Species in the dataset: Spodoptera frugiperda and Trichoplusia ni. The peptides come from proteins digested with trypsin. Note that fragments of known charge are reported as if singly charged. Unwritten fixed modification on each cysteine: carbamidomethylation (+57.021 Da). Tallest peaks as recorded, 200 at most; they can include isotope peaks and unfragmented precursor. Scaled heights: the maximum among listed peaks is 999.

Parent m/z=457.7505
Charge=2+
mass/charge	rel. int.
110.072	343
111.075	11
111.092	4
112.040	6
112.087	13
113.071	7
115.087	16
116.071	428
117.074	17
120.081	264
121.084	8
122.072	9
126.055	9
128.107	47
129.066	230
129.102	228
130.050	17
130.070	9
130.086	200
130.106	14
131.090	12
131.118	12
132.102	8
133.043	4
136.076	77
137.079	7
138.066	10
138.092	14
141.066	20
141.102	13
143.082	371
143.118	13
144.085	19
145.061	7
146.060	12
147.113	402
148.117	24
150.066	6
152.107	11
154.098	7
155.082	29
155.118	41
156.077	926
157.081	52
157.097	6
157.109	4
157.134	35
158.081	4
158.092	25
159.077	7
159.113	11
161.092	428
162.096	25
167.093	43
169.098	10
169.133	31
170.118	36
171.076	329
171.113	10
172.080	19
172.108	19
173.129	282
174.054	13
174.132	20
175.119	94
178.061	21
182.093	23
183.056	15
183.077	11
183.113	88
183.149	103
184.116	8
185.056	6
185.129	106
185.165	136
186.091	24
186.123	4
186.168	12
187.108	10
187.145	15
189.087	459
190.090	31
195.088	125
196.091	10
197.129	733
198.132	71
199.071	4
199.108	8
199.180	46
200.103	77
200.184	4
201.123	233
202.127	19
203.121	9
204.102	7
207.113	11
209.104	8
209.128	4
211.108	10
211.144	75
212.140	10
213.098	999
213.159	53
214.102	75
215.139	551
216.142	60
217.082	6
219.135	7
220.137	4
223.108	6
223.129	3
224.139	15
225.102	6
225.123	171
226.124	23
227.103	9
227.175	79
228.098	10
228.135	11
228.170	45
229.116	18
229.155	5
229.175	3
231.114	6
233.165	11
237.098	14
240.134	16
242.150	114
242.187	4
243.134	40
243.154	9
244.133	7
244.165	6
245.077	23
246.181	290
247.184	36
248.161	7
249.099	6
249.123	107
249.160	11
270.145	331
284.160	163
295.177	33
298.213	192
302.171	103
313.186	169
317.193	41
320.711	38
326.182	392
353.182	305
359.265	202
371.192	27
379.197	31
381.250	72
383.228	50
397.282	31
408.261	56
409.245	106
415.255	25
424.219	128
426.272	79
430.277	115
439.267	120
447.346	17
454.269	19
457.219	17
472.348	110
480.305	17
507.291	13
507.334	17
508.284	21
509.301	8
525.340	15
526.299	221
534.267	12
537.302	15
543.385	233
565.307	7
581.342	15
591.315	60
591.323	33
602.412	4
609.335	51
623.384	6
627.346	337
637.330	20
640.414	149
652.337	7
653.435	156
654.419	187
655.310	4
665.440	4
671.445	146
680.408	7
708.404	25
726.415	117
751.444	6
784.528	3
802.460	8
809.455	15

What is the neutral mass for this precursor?
913.486 Da, obtained as 2 × (m/z − 1.00728).

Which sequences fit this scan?
1) STVTSLLGH (confidence 99%)

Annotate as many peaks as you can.
110.07 immonium H, 111.08 immonium H M+1, 138.07 y1-H2O, 156.08 y1, 157.08 y1 M+1, 161.09 a2, 162.10 a2 M+1, 171.08 b2-H2O, 172.08 b2-H2O M+1, 189.09 b2, 190.09 b2 M+1, 195.09 y2-H2O, 196.09 y2-H2O M+1, 213.10 y2, 214.10 y2 M+1, 270.15 b3-H2O, 284.16 int(TVT-H2O), 302.17 int(TVT), 326.18 y3, 371.19 b4-H2O, 415.26 int(TSLL), 439.27 y4, 508.28 y5-H2O, 526.30 y5, 609.34 y6-H2O, 627.35 y6, 708.40 y7-H2O, 726.42 y7, 809.46 y8-H2O

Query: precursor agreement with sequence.
By calculation the m/z is 457.7507, which means an error of -0.5 ppm.

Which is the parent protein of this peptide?
Cytosolic Fe-S cluster assembly factor NUBP1 homolog (LOC118272910, A0A2H1V348, Spodoptera frugiperda), residues 73 to 81; the same sequence is also encoded elsewhere (other genes: 1).